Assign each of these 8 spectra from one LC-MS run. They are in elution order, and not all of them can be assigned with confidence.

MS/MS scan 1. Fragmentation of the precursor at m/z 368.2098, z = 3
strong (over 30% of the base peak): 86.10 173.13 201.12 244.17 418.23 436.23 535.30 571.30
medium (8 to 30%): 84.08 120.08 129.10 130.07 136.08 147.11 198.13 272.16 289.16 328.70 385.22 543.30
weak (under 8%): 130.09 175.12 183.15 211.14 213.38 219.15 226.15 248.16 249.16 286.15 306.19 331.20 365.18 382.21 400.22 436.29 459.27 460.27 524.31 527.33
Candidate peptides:
  LRDWISSPK picked at isotope +1 (prob. 0.99)
Neutral mass: 1101.608 Da (M+1 peak)
Labelled peaks: y1 = 147.11 | y2 = 244.17 | y3 = 331.20 | y4 = 418.23 | b3 = 385.22 | b4 = 571.30 | b4^2+ = 286.15 | y1-H2O = 129.10 | y1-NH3 = 130.09 | y2-H2O = 226.15 | y4-H2O = 400.22 | a4 = 543.30 | imm K-NH3 = 84.08 | imm L/I = 86.10

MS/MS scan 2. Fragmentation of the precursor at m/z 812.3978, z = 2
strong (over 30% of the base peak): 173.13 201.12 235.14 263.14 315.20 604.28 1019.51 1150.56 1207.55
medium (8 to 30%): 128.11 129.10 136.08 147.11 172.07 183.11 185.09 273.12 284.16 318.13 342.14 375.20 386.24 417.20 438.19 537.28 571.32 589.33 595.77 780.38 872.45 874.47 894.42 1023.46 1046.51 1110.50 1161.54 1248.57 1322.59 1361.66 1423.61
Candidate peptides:
  GNTSLMFSDVANAPAK picked at isotope +1 (prob. 0.98)
Neutral mass: 1622.781 Da (M+1 peak)
Labelled peaks: y1 = 147.11 | y3 = 315.20 | y4 = 386.24 | y6 = 571.32 | y9 = 872.45 | y10 = 1019.51 | y11 = 1150.56 | b2 = 172.07 | b3 = 273.12 | b6 = 604.28 | y1-H2O = 129.10 | y2-NH3 = 201.12 | b4-H2O = 342.14

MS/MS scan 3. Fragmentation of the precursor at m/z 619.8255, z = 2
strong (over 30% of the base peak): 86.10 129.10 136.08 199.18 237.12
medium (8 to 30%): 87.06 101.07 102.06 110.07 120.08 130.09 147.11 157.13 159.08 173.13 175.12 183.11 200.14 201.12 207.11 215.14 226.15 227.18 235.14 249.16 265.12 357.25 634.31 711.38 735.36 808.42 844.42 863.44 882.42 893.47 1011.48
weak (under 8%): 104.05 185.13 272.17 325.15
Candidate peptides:
  LLEFTGSVTDR picked at isotope +1 (prob. 0.99)
Neutral mass: 1237.636 Da (M+1 peak)
Labelled peaks: y1 = 175.12 | y6 = 634.31 | y7 = 735.36 | y8 = 882.42 | y9 = 1011.48 | b2 = 227.18 | a2 = 199.18 | imm L/I = 86.10 | imm E = 102.06 | imm F = 120.08

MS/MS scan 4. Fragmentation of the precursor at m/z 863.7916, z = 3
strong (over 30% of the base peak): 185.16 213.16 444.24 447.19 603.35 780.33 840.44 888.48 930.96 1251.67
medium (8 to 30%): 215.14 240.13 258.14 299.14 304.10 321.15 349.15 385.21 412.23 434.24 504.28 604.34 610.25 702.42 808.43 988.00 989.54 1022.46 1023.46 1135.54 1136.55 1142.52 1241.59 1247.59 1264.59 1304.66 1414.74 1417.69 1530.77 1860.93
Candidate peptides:
  VILTSTLPAYDYPWKPGLEPAEK picked at isotope +1 (prob. 0.90)
Neutral mass: 2588.353 Da (M+1 peak)
Labelled peaks: y4 = 444.24 | y8 = 840.44 | y11 = 1251.67 | y12 = 1414.74 | y16 = 1860.93 | y16^2+ = 930.96 | b2 = 213.16 | y2-H2O = 258.14 | a2 = 185.16 | int LT = 215.14 | int PWK = 412.23 | int PAYD = 447.19 | int PAYDY = 610.25

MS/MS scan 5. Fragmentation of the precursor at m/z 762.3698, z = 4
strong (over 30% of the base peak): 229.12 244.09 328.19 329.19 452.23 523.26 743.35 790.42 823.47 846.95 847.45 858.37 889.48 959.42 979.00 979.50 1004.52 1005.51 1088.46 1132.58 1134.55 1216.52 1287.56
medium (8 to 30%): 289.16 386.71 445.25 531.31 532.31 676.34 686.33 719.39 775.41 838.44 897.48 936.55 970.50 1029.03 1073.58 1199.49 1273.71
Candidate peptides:
  RNFLSTAVDQLGVGGEIAQETDGYAYNR picked at isotope +2 (prob. 0.90)
Neutral mass: 3045.450 Da (M+2 peak)
Labelled peaks: y2 = 289.16 | y3 = 452.23 | y4 = 523.26 | y5 = 686.33 | y6 = 743.35 | y7 = 858.37 | y8 = 959.42 | y9 = 1088.46 | y10 = 1216.52 | y11 = 1287.56 | b4 = 531.31 | b6 = 719.39 | b7 = 790.42 | b8 = 889.48 | b8^2+ = 445.25 | b9 = 1004.52 | b10 = 1132.58 | b19^2+ = 979.00 | y10-NH3 = 1199.49 | b7-H2O^2+ = 386.71 | b19-NH3^2+ = 970.50 | int DQ = 244.09 | b4 13C = 532.31 | b19^2+ 13C = 979.50

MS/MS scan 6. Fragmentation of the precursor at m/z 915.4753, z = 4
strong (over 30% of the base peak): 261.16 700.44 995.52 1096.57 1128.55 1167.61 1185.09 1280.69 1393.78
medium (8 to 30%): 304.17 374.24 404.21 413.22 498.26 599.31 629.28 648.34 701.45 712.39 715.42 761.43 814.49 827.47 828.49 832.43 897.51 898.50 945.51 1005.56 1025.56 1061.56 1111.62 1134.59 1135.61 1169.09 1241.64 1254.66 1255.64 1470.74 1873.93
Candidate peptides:
  VFGANDNDYKNLLALDDVDAVIIATPWLWHTR picked at isotope +3 (prob. 0.75)
  anything else (prob. 0.25)
Neutral mass: 3657.872 Da (M+3 peak)
Labelled peaks: y3 = 413.22 | y4 = 599.31 | y5 = 712.39 | y7 = 995.52 | y7^2+ = 498.26 | y8 = 1096.57 | y9 = 1167.61 | y10 = 1280.69 | y11 = 1393.78 | b3 = 304.17

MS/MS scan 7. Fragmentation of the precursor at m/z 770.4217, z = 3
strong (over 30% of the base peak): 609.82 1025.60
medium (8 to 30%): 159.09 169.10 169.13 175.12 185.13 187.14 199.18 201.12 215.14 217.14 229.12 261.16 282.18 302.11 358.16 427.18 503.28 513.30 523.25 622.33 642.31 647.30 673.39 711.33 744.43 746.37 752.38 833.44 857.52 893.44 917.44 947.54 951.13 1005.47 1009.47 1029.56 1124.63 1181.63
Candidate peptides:
  AINDDLSIEEALPALAGILENK (prob. 0.90)
Neutral mass: 2308.243 Da
Labelled peaks: y2 = 261.16 | y4 = 503.28 | y6 = 673.39 | y7 = 744.43 | y10 = 1025.60 | y10^2+ = 513.30 | b2 = 185.13 | b6 = 642.31 | b7-H2O = 711.33 | int ALP = 282.18

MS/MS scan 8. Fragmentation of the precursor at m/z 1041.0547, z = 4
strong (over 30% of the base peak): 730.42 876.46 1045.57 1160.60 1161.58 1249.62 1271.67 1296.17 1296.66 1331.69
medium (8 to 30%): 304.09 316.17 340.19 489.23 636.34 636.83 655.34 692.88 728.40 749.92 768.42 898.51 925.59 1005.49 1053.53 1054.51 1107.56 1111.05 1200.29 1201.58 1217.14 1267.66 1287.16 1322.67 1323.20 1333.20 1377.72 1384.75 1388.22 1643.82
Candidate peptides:
  KPIYDIPAFPEILAGTLVDNLMEQIKPFEPGFTLGER picked at isotope +2 (prob. 0.90)
Neutral mass: 4160.190 Da (M+2 peak)
Labelled peaks: y8 = 876.46 | y9 = 1005.49 | y11 = 1249.62 | y12 = 1377.72 | y18^2+ = 1053.53 | y19^2+ = 1111.05 | y20^2+ = 1160.60 | y21^2+ = 1217.14 | y22^2+ = 1267.66 | y23^2+ = 1296.17 | y24^2+ = 1331.69 | y25^2+ = 1388.22 | b6 = 730.42 | b8 = 898.51 | b9 = 1045.57 | b11 = 1271.67 | b11^2+ = 636.34 | b12 = 1384.75 | b12^2+ = 692.88 | y23-H2O^2+ = 1287.16 | y24-H2O^2+ = 1322.67 | int PAF = 316.17 | int PEI = 340.19 | int PIYD = 489.23 | int PAFPEI = 655.34 | y23^2+ 13C = 1296.66

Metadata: Derived from Maribacter sp. MAR_2009_72. The digestion used trypsin. Spectra were acquired by HCD fragmentation; the instrument was Q Exactive HF.